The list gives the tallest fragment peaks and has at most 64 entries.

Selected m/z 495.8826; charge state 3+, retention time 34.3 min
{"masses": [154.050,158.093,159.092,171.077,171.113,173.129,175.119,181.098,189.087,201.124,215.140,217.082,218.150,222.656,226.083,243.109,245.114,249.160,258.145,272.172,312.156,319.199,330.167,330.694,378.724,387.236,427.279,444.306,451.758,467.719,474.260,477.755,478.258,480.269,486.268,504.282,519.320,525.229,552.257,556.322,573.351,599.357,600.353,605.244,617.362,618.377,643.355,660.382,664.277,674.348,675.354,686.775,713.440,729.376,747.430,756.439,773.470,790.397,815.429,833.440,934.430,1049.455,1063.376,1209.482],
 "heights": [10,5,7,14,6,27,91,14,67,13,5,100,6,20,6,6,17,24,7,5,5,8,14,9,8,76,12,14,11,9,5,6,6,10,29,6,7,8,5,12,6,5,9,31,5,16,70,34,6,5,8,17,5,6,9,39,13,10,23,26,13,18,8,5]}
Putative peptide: IYC[Carbamidomethyl]DGGRPC[Carbamidomethyl]MEK
P(correct): 0.90
Alternative assignments: none close
PTMs: carbamidomethylation on C3 and carbamidomethylation on C9 | Elemental formula: C60H96N18O20S3 | Error: +3.3 ppm
Marked peaks: a2 249.160, y2-H2O 258.145, y8++ 467.719, y9++ 525.229, y10++ 605.244, y5 664.277, y11++ 686.775, y8 934.430, y9 1049.455, y10 1209.482
Probable second peptide in the scan: SEISELRR (2+), giving y1 175.119, b2 217.082, b3 330.167, y3 444.306, y4 573.351, y5 660.382, b7 815.429

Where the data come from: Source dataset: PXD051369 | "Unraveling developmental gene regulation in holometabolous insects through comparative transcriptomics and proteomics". Sample from Bombyx mori. The digesting enzyme was trypsin. The peptide ions were fragmented by HCD; the mass spectrometer was Orbitrap Exploris 480.